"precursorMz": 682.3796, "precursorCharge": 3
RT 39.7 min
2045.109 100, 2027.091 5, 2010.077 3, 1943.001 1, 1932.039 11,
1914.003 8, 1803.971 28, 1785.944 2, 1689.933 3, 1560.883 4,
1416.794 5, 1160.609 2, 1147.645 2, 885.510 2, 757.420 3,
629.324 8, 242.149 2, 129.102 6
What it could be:
- IQNEWKVYVKKPLDRE (confidence 99%)
PTMs: none | Precursor error: +3.1 ppm | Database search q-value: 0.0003 | Precursor neutral mass: 2044.117 Da
Fragment ions: 629.324 is y5, 757.420 is y6, 885.510 is y7, 1147.645 is y9, 1560.883 is y12, 1689.933 is y13, 1803.971 is y14, 1932.039 is y15, 242.149 is b2, 1160.609 is b9, 1416.794 is b11, 2045.109 is precursor

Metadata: The sample analysed here came from Bos taurus. The peptides were measured without protease digestion.